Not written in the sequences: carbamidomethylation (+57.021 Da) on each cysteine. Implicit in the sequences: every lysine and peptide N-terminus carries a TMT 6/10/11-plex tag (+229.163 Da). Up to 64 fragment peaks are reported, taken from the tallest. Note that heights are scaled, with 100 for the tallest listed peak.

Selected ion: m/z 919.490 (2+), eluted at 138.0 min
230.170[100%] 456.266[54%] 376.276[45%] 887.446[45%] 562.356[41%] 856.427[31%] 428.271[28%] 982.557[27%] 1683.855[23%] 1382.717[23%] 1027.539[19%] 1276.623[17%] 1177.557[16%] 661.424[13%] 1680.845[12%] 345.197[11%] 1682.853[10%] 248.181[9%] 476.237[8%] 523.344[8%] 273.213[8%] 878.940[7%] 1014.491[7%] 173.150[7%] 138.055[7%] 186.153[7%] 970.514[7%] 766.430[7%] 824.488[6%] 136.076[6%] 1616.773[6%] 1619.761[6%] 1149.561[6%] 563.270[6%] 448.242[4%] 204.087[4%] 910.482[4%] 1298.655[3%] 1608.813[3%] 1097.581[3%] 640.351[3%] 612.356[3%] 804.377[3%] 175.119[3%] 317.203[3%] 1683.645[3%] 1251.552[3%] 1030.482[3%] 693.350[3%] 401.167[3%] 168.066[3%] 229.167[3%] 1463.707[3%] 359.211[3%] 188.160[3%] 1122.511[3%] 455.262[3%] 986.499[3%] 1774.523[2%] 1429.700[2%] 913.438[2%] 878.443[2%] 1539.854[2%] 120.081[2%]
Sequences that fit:
1. PEPSTDGTYVWK 99%
Modifications: only the fixed ones | Matched intensity: 61% | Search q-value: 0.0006 | Protein: Prenylcysteine oxidase 1 (PCYOX1, Q9UHG3) | Taxon: Homo sapiens
Fragment annotation: Y immonium (136.076) | intact tag (230.170) | y1 (376.276) | internal PSTD (401.167) | a2 (428.271) | b2 (456.266) | y2 (562.356) | a4 (612.356) | b4 (640.351) | y3 (661.424) | y4 (824.488) | b6 (856.427) | parent-H2O^2 (910.482) | y6 (982.557) | a8 (986.499) | b8 (1014.491) | y7 (1097.581) | a9 (1149.561) | b9 (1177.557) | b10 (1276.623) | y10 (1382.717)

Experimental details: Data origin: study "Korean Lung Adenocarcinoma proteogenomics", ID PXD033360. Biological source: Homo sapiens. Sample conditions: material: lung tissue; clinical group: never-smoker lung adenocarcinoma without EGFR or ALK alteration; extract: tryptic peptides, high-pH reversed-phase fraction, global proteome; fraction: 10. Enzyme used for proteolysis: trypsin. Instrument: Q Exactive, HCD.